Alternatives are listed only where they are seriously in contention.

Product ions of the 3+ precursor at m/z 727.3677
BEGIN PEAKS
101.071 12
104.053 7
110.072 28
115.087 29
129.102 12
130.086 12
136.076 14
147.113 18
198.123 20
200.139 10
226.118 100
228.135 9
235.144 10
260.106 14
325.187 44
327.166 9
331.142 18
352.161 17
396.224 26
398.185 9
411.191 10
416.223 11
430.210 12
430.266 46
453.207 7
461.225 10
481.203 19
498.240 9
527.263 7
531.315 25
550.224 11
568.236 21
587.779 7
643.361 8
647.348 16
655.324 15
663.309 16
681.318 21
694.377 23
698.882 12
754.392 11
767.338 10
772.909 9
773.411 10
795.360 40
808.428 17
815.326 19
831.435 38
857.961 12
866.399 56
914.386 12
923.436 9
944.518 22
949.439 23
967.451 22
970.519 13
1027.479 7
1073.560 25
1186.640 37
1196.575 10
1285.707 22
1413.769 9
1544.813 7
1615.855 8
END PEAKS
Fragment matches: 498.24 [y4], 815.33 [y7], 914.39 [y8], 1027.48 [y9], 235.14 [a2], 110.07 [imm. H], 136.08 [imm. Y]
Top candidate: VYNWNHIILLVSDDHEGR [60%]
Probably mixed in: VDHESLNATPQVAMQVLEIHYTPSVK [z=4] - 147.11 [y1], 352.16 [b3], 430.27 [y4], 481.20 [b4], 531.32 [y5], 568.24 [b5], 681.32 [b6], 694.38 [y6], 795.36 [b7], 831.44 [y7], 866.40 [b8], 944.52 [y8], 967.45 [b9], 1073.56 [y9], 1186.64 [y10], 1285.71 [y11], 1413.77 [y12], 1544.81 [y13], 1615.86 [y14]

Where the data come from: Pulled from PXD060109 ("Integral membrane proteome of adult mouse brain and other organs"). The sample under study is from Mus musculus. The sample: genotype: wild type; material: forebrain; extract: integral membrane fraction (carbonate-extracted); time: adult. Enzyme: trypsin.